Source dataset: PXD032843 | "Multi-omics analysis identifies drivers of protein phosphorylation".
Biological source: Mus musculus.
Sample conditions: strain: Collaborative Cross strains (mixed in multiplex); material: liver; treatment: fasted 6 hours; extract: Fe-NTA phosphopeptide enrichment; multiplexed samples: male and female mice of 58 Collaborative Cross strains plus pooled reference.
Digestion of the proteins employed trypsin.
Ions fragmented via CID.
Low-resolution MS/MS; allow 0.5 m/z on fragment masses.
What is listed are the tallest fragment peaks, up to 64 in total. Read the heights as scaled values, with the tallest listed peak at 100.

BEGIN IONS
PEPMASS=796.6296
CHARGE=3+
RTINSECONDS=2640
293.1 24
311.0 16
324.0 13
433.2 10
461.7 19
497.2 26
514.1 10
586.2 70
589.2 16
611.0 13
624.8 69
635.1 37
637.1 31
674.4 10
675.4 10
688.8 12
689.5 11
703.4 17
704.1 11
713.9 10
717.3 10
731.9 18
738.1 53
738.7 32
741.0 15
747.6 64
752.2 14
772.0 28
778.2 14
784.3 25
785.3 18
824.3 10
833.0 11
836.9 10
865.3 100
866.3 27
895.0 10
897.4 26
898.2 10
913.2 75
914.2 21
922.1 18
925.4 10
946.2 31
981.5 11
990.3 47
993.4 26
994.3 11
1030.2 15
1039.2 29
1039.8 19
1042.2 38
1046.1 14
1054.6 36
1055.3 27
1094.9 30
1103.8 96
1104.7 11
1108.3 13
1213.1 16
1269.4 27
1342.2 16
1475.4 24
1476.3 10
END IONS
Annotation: y2 +EY = 311.0, y6 = 741.0, y8 +GD = 913.2, y9 +E = 1042.2, b3 +[TMT6plex]-DYE = 637.1, b5 +EV = 865.3, b6(2+) +G = 461.7, b7 +A = 993.4, b8 +D = 1108.3, b11 +S[Phospho]AE = 1475.4, b11(2+) = 738.1, b13(2+) +GD = 824.3, b15(2+) +DE = 946.2, b17(2+) +GE = 1039.2, b18(2+) +E = 1103.8, b9-H3PO4(2+) = 589.2, b10-H3PO4(2+) = 624.8, b11-H3PO4(2+) = 689.5, b14-H3PO4(2+) = 833.0, b15-H3PO4(2+) = 897.4, b17-H3PO4(2+) = 990.3, b18-H3PO4(2+) = 1055.3, b18-H2O(2+) = 1094.9, y4 or b7(2+) = 497.2, b5 13C = 866.3, y8 13C = 914.2, b7 13C = 994.3, b11 13C = 1476.3
Proposed peptide: [TMT6plex]-DYEEVGADS[Phospho]AEGDDEGEEY
How sure: 99%
Mods: a TMT 6/10/11-plex tag on the N-terminus and phosphorylation on S9 | Bonds covered: 11 of 18 | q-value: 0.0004 | Protein match: Tubulin alpha-1C chain (Tuba1c, P68373) | Precursor neutral mass: 2386.867 Da